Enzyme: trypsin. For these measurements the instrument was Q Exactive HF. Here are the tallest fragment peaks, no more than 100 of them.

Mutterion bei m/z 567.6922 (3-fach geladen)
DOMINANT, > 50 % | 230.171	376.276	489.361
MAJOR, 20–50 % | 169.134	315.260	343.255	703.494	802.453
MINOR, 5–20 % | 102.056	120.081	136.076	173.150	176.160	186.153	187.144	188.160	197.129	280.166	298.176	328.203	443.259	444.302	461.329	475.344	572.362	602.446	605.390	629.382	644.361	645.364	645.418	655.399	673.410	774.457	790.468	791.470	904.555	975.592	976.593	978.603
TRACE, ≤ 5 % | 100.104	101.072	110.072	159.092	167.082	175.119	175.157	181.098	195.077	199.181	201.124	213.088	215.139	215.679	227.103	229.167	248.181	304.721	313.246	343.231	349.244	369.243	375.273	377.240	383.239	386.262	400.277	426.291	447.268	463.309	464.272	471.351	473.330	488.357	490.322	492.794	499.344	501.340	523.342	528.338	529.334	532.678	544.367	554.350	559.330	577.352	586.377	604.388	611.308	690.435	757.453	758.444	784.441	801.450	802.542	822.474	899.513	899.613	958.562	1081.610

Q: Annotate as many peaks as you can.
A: {"y1 +K(tmt)": 376.276, "y2 +I": 489.361, "y3 +L": 602.446, "y4 +T": 703.494, "y6 +PV": 899.613, "y8 3+ +TE": 377.240, "y9 2+ +Q": 629.382, "b1 +(tmt)-L": 343.255, "b2 +T": 444.302, "b3 +Q": 572.362, "b4 +T": 673.410, "b5 +E": 802.453, "b6 +P": 899.513, "y2-H2O": 471.351, "b2-H2O": 426.291, "b3-H2O": 554.350, "b4-H2O": 655.399, "b5-H2O": 784.441, "b8-H2O": 1081.610, "a1": 315.260, "a3": 544.367, "a4": 645.418, "a5": 774.457, "int PV-CO": 169.134, "int TL-CO": 187.144, "int PV": 197.129, "int VT": 201.124, "int TL": 215.139, "int EP": 227.103, "int PVT-H2O": 280.166, "int PVT": 298.176, "Q immonium": 101.072, "E immonium": 102.056, "intact tag": 230.171}

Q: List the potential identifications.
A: (tmt)-LTQTEPVTLIK(tmt) (secure)